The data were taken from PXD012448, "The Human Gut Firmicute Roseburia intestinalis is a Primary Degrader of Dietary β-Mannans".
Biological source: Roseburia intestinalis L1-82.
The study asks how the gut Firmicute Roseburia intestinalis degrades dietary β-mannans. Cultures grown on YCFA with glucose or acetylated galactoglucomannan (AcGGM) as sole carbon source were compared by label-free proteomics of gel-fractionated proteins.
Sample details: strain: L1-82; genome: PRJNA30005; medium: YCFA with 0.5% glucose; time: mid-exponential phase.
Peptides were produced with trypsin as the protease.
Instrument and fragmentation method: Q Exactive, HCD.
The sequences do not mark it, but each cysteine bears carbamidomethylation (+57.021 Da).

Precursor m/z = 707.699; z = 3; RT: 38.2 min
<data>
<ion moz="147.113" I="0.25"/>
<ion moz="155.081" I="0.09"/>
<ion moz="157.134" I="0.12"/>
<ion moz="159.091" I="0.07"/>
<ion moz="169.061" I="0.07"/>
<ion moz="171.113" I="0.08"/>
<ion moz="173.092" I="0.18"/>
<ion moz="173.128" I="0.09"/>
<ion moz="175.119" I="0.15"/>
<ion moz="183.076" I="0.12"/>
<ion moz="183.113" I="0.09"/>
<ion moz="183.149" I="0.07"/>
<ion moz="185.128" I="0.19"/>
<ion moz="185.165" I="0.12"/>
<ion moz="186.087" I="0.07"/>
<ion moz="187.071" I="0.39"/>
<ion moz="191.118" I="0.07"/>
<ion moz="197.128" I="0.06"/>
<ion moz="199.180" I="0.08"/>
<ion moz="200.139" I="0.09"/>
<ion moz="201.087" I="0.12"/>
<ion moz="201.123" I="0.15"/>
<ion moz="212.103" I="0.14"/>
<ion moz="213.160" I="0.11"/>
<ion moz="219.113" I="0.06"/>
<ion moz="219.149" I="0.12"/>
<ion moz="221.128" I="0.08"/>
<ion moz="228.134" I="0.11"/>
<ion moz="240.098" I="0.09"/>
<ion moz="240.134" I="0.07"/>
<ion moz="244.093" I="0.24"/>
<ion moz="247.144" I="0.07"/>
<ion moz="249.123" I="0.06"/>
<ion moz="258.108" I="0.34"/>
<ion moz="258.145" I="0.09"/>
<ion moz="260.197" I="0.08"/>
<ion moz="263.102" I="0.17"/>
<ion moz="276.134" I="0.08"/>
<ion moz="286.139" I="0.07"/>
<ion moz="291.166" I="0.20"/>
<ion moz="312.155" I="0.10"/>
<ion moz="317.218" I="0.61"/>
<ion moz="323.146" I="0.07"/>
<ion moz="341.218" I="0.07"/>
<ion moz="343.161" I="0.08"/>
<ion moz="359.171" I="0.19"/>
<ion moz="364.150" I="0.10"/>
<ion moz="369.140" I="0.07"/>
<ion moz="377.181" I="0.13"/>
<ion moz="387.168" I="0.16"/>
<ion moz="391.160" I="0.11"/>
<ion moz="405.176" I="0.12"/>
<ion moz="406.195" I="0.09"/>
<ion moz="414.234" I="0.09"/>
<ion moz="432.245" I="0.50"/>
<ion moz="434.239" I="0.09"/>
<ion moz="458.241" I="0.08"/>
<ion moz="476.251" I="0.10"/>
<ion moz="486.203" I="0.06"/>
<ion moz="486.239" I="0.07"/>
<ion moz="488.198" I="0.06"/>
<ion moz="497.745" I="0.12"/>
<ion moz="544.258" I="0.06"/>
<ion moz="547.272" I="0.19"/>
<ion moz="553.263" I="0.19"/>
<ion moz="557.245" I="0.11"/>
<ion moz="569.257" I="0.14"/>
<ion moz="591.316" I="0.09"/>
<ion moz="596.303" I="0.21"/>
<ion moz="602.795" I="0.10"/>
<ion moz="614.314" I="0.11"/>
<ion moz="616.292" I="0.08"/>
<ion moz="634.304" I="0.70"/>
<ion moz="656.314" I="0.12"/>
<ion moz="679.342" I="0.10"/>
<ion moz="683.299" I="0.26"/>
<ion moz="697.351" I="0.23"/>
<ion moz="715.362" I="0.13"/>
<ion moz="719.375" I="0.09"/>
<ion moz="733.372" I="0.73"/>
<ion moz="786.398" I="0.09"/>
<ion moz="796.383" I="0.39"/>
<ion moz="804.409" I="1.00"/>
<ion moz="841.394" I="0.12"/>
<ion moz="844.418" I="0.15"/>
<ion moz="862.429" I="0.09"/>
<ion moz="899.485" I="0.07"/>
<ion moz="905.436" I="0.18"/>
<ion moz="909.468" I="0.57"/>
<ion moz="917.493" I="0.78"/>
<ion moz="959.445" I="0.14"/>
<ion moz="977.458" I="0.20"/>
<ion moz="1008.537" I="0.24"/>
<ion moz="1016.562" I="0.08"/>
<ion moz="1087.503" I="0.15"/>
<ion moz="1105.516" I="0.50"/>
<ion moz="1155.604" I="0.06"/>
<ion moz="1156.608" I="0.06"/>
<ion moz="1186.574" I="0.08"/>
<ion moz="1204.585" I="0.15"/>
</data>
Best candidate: EAGEKVTFDQVLAVSDN(deam)GIK
Probability correct: 0.99
Other candidates: none found
Chemical formula: C92H149N23O34
Backbone bonds with an ion: 16 of 19
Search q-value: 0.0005
From protein: Large ribosomal subunit protein bL21 (rplU, C7G7S9)
Residues: 28-47
Organism: Roseburia intestinalis
Measured neutral mass: 2120.075 Da
Stretches of unproven order: E1-A2, E4-V6
Peaks accounted for:
ion	m/z
y(1)	147.113
int. LA-CO	157.134
int. GE-H2O	169.061
int. AV	171.113
a(2)	173.092
int. VT-CO	173.128
b(2)-H2O	183.076
int. VT-H2O	183.113
int. LA	185.128
int. VL-CO	185.165
int. GE	187.071
int. QV-CO	200.139
b(2)	201.087
int. VT	201.123
int. VL	213.160
int. QV	228.134
b(3)-H2O	240.098
int. EK-H2O	240.134
int. DQ	244.093
b(5)-H2O²⁺	249.123
b(3)	258.108
int. EK	258.145
y(2)	260.197
int. FD	263.102
int. N(deam)GI	286.139
y(3)	317.218
int. QVL	341.218
int. DQV	343.161
int. TFD	364.150
b(4)-H2O	369.140
int. FDQ	391.160
y(4)-H2O	414.234
y(4)	432.245
b(10)-H2O²⁺	544.258
y(5)	547.272
b(10)²⁺	553.263
b(6)-H2O	596.303
b(11)²⁺	602.795
b(6)	614.314
y(6)-H2O	616.292
y(6)	634.304
b(7)-H2O	697.351
b(7)	715.362
y(7)	733.372
y(8)-H2O	786.398
y(8)	804.409
b(8)-H2O	844.418
b(8)	862.429
y(9)-H2O	899.485
y(9)	917.493
b(9)-H2O	959.445
b(9)	977.458
y(10)	1016.562
b(10)-H2O	1087.503
b(10)	1105.516
b(11)-H2O	1186.574
b(11)	1204.585